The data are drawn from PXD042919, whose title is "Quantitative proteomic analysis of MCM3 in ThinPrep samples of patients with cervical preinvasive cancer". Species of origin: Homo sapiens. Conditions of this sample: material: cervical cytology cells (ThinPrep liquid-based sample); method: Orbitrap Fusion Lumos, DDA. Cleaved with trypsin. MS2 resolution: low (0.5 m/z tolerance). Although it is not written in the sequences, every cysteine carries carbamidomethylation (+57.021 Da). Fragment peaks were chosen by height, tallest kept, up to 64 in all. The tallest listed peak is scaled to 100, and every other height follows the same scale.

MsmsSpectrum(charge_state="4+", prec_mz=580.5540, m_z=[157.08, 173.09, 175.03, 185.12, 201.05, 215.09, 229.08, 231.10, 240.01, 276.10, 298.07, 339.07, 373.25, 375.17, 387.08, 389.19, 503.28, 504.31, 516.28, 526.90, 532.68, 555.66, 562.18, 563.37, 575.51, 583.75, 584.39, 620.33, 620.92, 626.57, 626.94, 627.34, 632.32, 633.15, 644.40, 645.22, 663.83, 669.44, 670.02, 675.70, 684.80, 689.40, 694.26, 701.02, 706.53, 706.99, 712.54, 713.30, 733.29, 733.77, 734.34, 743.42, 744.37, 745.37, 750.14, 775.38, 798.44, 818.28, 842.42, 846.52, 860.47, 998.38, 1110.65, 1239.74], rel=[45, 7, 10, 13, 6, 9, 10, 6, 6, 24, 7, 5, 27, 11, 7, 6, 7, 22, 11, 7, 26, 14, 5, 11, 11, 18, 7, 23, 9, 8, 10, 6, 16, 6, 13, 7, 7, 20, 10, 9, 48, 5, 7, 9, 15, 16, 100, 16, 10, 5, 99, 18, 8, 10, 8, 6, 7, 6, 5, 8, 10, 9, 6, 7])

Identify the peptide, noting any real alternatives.
ALEQETRDGGQEYVVKEVLR, probability 0.99

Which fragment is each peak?
ion	m/z
y1 +R	175.03
y4 +EVL	516.28
y5 +K	644.40
y6 +V	743.42
y7 +V	842.42
y8²⁺ +Y	503.28
y10²⁺ +QE	632.32
y15³⁺	583.75
y16³⁺ +E	626.94
y17³⁺ +Q	669.44
y18³⁺ +E	712.54
y19³⁺ +L	750.14
b2 +AL	185.12
b11-H2O²⁺	584.39
a2 or y1-H2O	157.08
y6+i	744.37

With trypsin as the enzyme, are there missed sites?
Missed cleavage count: 2; located after R7 and K16.

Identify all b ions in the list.
b2.

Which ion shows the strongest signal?
The peak at m/z 712.54 is assigned to y18³⁺, which represents the last 18 residues (EQETRDGGQEYVVKEVLR), charge 3+.

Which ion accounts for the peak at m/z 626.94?
Identity of m/z 626.94: y16³⁺ - the last 16 residues (ETRDGGQEYVVKEVLR), charge 3+.